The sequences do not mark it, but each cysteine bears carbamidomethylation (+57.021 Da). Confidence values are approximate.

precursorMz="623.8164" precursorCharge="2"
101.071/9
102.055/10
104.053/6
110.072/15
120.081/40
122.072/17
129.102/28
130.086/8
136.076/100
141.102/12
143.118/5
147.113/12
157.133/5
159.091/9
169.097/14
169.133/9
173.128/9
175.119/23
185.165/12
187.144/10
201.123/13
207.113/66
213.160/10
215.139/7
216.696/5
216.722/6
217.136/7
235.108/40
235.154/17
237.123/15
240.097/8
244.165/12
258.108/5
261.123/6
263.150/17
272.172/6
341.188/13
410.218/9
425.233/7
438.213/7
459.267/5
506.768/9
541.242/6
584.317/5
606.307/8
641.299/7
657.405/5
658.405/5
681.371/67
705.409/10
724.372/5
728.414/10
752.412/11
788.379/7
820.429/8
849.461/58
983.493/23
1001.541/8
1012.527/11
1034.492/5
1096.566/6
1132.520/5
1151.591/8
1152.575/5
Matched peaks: {"y1": 147.113, "y2": 244.165, "y5": 584.317, "y6": 681.371, "y6(2+)": 341.188, "y7": 752.412, "y8": 849.461, "y8(2+)": 425.233, "y9": 1012.527, "y9(2+)": 506.768, "b2": 235.108, "y1-H2O": 129.102, "y1-NH3": 130.086, "a2": 207.113, "int. PA-CO": 141.102, "int. PA": 169.097, "int. YP": 261.123, "int. PGPW": 438.213, "int. PAPGPW": 606.307, "imm. F": 120.081, "imm. Y": 136.076, "imm. W": 159.091}
Call: SFYPAPGPWPK
How sure: confident
Mods: none
Calculated mass: 1245.6182 Da
Error: +0.0 ppm
Share of listed intensity explained: 59%
Backbone bonds with an ion: 7 of 10
Protein's organism: Homo sapiens
Neutral mass: 1245.618 Da

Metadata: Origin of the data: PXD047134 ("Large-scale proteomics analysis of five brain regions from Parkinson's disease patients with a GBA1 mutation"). The sample was sourced from Homo sapiens. Experimental condition: material: brain tissue; clinical group: idiopathic Parkinson's disease. Cleavage enzyme: trypsin. Fragmentation: HCD; instrument: Q Exactive HF.